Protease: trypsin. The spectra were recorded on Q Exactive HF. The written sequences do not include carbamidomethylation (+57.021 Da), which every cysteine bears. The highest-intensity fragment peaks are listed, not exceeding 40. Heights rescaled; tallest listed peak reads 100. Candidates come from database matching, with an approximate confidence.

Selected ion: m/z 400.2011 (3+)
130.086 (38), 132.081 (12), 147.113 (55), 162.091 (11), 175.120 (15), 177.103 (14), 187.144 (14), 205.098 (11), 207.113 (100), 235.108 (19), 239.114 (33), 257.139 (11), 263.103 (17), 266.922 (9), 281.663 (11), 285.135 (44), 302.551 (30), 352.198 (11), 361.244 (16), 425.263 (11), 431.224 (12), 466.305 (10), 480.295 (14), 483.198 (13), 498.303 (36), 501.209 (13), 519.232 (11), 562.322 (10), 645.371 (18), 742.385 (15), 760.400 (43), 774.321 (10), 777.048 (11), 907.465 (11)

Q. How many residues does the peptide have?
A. 10 residues in total.

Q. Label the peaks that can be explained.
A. 147.113 = y1 +K, 361.244 = y3 +TL, 498.303 = y4 +H, 645.371 = y5 +F, 760.400 = y6 +D, 907.465 = y7 +F, 205.098 = b2 +FG, 130.086 = y1-NH3, 480.295 = y4-H2O, 742.385 = y6-H2O, 177.103 = a2, 352.198 = int HTL, 501.209 = int DFHT

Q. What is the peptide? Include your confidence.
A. FGSFDFHTLK (confidence 99%)

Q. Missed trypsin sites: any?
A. No, none.